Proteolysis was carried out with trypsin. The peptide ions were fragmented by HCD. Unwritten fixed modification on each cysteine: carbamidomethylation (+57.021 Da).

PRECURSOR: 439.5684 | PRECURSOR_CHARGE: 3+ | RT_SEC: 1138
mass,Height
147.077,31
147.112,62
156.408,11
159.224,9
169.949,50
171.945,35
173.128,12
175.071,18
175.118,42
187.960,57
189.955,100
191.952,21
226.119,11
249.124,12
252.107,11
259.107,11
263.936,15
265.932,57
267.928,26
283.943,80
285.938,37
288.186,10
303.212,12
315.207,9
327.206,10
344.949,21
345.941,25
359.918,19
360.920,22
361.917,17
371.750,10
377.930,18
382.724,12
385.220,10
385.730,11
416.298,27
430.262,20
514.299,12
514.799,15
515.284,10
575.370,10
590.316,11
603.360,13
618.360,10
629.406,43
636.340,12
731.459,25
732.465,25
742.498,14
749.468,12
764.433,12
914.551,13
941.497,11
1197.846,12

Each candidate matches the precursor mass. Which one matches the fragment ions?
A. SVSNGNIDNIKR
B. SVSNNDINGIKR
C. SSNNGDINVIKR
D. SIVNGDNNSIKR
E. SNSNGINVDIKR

SSNNGDINVIKR, listed as C. Counting the matched b and y ions gives 3 for A, 3 for B, 10 for C, 3 for D and 5 for E.

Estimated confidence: confident, 99%
Fragment ions: y_1 175.12, y_2 303.21, y_3 416.30, y_5 629.41, y_5 2+ 315.21, y_6 742.50, y_6 2+ 371.75, y_8 914.55, y_9 2+ 514.80, b_2 175.07, a_2 147.08